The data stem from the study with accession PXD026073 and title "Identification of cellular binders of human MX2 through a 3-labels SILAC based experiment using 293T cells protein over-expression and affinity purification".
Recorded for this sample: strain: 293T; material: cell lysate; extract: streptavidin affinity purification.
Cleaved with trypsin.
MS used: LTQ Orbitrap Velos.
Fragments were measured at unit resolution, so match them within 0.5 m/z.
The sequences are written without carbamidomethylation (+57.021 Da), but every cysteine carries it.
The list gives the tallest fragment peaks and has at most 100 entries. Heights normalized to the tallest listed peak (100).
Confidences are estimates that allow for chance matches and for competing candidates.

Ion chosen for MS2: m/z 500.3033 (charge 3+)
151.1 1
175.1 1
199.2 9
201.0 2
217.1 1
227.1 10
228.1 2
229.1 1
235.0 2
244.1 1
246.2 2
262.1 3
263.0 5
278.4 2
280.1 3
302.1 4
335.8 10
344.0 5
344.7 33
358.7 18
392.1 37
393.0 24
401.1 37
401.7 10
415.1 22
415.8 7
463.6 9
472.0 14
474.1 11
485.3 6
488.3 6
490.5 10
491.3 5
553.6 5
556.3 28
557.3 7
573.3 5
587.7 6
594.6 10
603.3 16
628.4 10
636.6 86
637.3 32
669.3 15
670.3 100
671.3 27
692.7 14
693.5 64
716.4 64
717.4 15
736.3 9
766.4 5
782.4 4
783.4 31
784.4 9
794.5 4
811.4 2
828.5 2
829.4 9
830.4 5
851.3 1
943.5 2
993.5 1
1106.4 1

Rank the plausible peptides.
ILK[Label:2H(4)]EDILNYLEK[Label:2H(4)], probability 99%

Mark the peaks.
y5 670.3, y10^2 636.6, y11^2 693.5, b6 716.4, y6^2 392.1, y6 783.4, y4 556.3, y5 iso1 671.3, b7^2 415.1, b6^2 358.7, b5 603.3, b6 iso1 717.4, b8^2 472.0, b2 227.1, y5^2 335.8, b7 829.4, a2 199.2, y6 iso1 784.4, y4 iso1 557.3, b4 488.3, b9^2 553.6, y6-NH3 766.4, b7 iso1 830.4, y2-NH3 263.0, b5^2 302.1, y2-H2O 262.1, y2 280.1, b8 943.5, y1 151.1